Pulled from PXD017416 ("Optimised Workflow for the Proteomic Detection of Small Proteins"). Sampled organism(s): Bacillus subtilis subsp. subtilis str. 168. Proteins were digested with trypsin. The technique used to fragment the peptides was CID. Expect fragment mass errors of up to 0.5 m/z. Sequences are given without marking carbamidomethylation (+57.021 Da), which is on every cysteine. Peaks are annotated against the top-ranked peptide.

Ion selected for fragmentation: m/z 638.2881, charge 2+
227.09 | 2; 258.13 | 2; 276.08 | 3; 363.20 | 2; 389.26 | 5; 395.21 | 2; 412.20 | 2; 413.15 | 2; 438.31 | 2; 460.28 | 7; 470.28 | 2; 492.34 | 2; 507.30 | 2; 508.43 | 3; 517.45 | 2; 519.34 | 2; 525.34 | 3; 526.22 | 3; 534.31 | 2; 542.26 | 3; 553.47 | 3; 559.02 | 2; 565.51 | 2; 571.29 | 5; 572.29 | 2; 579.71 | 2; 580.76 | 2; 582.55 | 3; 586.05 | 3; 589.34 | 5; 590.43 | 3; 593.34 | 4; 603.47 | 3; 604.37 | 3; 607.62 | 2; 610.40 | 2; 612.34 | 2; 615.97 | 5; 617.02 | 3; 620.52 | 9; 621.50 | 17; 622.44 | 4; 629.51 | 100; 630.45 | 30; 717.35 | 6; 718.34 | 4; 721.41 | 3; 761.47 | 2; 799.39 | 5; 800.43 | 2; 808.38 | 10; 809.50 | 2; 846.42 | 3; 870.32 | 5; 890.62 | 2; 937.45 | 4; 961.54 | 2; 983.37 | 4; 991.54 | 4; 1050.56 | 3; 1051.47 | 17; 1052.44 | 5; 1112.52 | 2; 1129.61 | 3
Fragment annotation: y2 +EK 276.08, y3 +L 389.26, y4 +A 460.28, y5 +E 589.34, y6 +Q 717.35, y7 +E 846.42, y2-H2O 258.13, y5-H2O 571.29, b4-H2O 412.20, b4-NH3 413.15, b5-NH3 542.26, b8-NH3 870.32, b9-NH3 983.37, b10-NH3 1112.52, p-H2O++ 629.51, y5 13C 590.43
Assignment: QGEDEQEALEK
Match probability: 99%
Monoisotopic mass: 1274.5626 Da
Error: -0.8 ppm
Bonds covered: 6 of 10
Specificity: one end was not made by the enzyme
Order taken from the database: Q1-D4, E10-K11